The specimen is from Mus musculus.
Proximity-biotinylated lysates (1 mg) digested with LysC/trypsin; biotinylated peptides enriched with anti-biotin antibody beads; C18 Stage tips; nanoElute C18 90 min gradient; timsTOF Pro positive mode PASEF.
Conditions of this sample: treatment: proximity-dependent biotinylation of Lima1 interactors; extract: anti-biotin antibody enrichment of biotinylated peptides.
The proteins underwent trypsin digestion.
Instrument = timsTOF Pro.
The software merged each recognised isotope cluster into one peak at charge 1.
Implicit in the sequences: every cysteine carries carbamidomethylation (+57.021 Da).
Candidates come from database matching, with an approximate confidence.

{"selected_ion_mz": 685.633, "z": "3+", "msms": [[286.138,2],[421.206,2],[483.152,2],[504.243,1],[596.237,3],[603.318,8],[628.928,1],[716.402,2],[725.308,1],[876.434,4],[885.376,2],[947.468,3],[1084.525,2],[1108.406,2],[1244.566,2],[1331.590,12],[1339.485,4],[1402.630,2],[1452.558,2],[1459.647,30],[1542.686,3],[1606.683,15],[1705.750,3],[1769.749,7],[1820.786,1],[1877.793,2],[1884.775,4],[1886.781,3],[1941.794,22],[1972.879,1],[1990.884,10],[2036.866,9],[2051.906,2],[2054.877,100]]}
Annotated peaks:
mz,ion
286.138,b3
483.152,internal GDYM(ox)
596.237,b5
603.318,y6
628.928,y17^3
716.402,y7
876.434,y8
885.376,y16^2
947.468,y9
1084.525,y10
1108.406,b10
1244.566,y11
1331.590,y12
1339.485,b12
1402.630,y13
1452.558,b13
1459.647,y14
1542.686,y15-CH4SO
1606.683,y15
1705.750,y16-CH4SO
1769.749,y16
1877.793,y18-CH4SO
1884.775,y17
1941.794,y18
2054.877,precursor
Possible identities:
1) LGDYM(ox)GASCHACIGGTNVR [0.99]
Modifications: oxidation on M5 | Explained intensity: 89% | Bonds covered: 13 of 18 | From protein: Eukaryotic initiation factor 4A-I (Eif4a1, P60843) | Location: 123-141 | Species: Mus musculus | Cleavage: one end was not made by the enzyme | Order not shown by the fragments: G14-R19